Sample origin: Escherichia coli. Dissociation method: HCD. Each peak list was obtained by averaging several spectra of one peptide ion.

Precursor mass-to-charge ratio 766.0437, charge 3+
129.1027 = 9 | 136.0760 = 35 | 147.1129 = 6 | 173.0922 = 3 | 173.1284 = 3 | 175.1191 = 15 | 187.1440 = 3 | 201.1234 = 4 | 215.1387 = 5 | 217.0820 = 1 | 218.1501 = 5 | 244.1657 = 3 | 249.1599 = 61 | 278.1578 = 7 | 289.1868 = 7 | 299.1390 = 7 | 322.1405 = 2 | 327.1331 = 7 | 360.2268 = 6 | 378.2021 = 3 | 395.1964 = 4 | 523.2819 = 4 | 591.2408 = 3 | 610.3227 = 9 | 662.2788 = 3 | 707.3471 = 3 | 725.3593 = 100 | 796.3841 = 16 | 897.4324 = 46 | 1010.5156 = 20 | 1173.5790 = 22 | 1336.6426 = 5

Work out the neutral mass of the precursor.
Neutral mass = 3 × (m/z − 1.00728) = 2295.109 Da.

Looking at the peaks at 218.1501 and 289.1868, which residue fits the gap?
The observed gap, 71.0367, agrees with the residue mass of alanine (A), 71.0371.

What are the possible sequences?
1. M(ox)KEGQEKIYYITADSYAAAK | 0.99

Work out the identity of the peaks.
129.10 [y1-H2O]; 136.08 [immonium Y]; 147.11 [y1]; 173.09 [TA internal]; 187.14 [IT-CO internal]; 201.12 [y2-NH3]; 215.14 [IT internal]; 218.15 [y2]; 289.19 [y3]; 299.14 [YY-CO internal]; 322.14 [SYA internal]; 327.13 [YY internal]; 360.23 [y4]; 378.20 [YIT internal]; 610.32 [y6]; 796.38 [y8]; 897.43 [y9]; 1010.52 [y10]; 1173.58 [y11]; 1336.64 [y12]

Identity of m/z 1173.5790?
The ion y11 accounts for m/z 1173.5790: the last 11 residues (YITADSYAAAK), charge 1+.

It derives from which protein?
Chaperone protein HtpG (htpG, P0A6Z3), residues 423 to 442.

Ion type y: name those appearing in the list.
y1, y2, y3, y4, y6, y8, y9, y10, y11 and y12.